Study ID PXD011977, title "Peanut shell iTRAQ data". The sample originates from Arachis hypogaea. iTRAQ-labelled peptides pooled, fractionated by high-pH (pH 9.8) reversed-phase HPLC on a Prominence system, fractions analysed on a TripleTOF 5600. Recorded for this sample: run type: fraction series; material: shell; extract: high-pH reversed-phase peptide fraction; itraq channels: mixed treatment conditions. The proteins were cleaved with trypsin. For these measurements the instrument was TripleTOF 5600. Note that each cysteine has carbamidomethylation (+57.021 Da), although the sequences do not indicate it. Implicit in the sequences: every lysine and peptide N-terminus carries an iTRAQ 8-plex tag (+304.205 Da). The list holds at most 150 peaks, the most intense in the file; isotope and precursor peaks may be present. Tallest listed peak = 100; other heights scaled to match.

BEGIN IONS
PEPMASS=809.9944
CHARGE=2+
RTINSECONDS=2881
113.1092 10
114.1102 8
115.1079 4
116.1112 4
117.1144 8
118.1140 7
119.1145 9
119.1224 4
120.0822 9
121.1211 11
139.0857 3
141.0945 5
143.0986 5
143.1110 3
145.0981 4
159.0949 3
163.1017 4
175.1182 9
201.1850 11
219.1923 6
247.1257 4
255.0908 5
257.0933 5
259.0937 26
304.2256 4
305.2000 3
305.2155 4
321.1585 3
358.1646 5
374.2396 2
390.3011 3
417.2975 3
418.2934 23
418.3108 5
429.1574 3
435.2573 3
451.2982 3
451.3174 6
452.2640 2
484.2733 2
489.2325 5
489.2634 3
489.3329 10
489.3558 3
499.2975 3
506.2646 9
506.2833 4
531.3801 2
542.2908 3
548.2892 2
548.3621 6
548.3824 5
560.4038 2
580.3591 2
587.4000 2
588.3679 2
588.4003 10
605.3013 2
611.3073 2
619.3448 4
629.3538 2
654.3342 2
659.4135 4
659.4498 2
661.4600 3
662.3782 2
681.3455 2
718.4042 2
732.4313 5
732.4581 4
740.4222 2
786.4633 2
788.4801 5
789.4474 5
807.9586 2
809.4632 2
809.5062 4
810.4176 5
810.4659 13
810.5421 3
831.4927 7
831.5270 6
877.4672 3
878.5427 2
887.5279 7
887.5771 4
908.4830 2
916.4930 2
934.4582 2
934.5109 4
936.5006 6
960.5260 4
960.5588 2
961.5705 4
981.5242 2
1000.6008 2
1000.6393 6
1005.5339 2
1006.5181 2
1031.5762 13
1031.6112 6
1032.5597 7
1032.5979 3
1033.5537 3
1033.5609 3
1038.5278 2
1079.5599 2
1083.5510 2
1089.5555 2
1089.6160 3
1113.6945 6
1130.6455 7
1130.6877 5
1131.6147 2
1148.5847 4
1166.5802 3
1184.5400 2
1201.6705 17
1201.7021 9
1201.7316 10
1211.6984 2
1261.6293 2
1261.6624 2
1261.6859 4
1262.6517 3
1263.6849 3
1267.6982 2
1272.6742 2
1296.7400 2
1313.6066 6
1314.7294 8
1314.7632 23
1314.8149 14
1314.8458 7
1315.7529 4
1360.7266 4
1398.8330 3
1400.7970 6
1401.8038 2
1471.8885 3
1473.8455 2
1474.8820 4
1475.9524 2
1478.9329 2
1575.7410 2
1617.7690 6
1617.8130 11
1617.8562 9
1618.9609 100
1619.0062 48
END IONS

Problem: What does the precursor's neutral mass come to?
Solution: Computed: 1617.974 Da. Method: (m/z − 1.00728) × 2.

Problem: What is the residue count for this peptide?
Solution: It contains 12 residues.

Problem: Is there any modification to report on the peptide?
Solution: Negative.

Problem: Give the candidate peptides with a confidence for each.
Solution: LAVAEVLLPAYR
Confidence in the match: high, 99%
Other contenders: none

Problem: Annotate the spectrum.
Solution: p at 1618.9609 | b1 at 418.2934 | y9 at 1031.5762 | reporter ion at 121.1211 | reporter ion at 113.1092 | b2 at 489.3329 | b3 at 588.4003 | y4 at 506.2646 | y11 at 1201.7021 | reporter ion at 119.1145 | y1 at 175.1182 | reporter ion at 114.1102 | reporter ion at 117.1144 | b6 at 887.5279 | y10 at 1130.6455 | y7 at 831.4927 | reporter ion at 118.1140 | b7 at 1000.6393 | b8 at 1113.6945 | b5 at 788.4801 | y4-NH3 at 489.2325 | y6 at 732.4313 | y5 at 619.3448 | reporter ion at 115.1079 | reporter ion at 116.1112 | reporter ion at 119.1224 | a1 at 390.3011 | y2-NH3 at 321.1585 | a3 at 560.4038 | y8 at 960.5588

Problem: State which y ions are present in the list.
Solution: y1, y4, y5, y6, y7, y8, y9, y10 and y11.

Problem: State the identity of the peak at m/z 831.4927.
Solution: m/z 831.4927 is labelled y7, which refers to the last 7 residues (VLLPAYR), charge 1+.